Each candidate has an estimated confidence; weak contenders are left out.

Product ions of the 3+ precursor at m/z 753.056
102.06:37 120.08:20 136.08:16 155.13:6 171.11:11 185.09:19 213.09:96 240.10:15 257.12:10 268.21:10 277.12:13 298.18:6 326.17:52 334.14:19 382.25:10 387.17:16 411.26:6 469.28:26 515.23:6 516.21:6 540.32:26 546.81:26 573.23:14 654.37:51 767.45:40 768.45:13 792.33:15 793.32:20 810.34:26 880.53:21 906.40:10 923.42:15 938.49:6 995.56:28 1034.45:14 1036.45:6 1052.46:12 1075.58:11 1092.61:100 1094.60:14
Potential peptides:
  QQFEGYGLEIPDILNASNLK[+8.0142] | 99%
Modifications: a heavy SILAC label on K20
Chemical formula: C95[13C]6H157N23[15N]2O33
Bond coverage: 14 of 19
Source protein: Translation machinery-associated protein 16 (TMA16, Q96EY4)
Position in protein: 122-141
Species: Homo sapiens
Peak annotations:
- y1, 155.13
- y2, 268.21
- y3, 382.25
- y4, 469.28
- y5, 540.32
- y6, 654.37
- y7, 767.45
- y8, 880.53
- y9, 995.56
- y10, 1092.61
- y10^2+, 546.81
- b2, 257.12
- b7, 810.34
- b8, 923.42
- b9, 1052.46
- y10-17, 1075.58
- b2-17, 240.10
- b3-17, 387.17
- b4-18, 515.23
- b4-17, 516.21
- b5-17, 573.23
- b7-18, 792.33
- b7-17, 793.32
- b8-17, 906.40
- b9-18, 1034.45
- int GL, 171.11
- int PD-28, 185.09
- int PD, 213.09
- int FE, 277.12
- int IPD, 326.17
- int FEG, 334.14
- immonium E, 102.06
- immonium F, 120.08
- immonium Y, 136.08

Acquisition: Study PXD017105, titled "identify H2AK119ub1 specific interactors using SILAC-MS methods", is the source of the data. Biological source: Homo sapiens. Recorded for this sample: strain: HEK293T; material: nuclear extract pull-down; extract: mononucleosome pull-down, in-gel digest; bait: H2AK119ub1 mononucleosome and unmodified H2A mononucleosome mixed. Digestion enzyme: trypsin. Run on Q Exactive, fragmented with HCD.